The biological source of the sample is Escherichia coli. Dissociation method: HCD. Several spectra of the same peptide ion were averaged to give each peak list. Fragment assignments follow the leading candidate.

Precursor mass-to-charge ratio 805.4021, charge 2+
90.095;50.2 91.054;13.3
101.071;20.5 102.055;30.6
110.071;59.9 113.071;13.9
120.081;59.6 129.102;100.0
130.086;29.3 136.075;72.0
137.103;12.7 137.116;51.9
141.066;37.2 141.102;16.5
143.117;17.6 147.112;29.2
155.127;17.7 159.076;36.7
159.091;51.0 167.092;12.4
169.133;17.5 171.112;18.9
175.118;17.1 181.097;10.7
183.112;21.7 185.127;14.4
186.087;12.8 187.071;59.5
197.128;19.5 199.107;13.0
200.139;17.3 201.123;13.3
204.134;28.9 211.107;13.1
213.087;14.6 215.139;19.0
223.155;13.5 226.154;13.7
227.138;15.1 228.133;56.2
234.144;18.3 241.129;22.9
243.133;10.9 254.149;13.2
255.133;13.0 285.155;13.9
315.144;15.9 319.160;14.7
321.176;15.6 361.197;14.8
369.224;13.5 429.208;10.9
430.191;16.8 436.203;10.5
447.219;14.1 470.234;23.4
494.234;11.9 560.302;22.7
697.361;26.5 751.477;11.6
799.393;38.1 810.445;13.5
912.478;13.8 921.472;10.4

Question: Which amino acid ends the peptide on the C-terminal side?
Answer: Lysine [K].

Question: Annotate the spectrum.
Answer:
  101.071 imm Q
  102.055 imm E
  110.071 imm H
  129.102 y1-H2O
  130.086 y1-NH3
  147.112 y1
  159.076 a2
  159.091 imm W
  187.071 b2
  204.134 y2
  319.160 y3
  429.208 y4-H2O
  430.191 y4-NH3
  447.219 y4
  494.234 internal HLQD
  560.302 y5
  697.361 y6
  810.445 y7
  921.472 y8-NH3

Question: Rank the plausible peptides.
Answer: GEEGLWQIHLQDGK (firm)

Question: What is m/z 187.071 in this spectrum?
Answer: m/z 187.071 represents b2, namely the first 2 residues (GE), charge 1+.

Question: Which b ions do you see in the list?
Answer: b2.

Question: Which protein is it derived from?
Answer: Cytosine deaminase (codA, P25524), residues 16 to 29.

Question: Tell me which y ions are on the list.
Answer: y1, y2, y3, y4, y5, y6 and y7.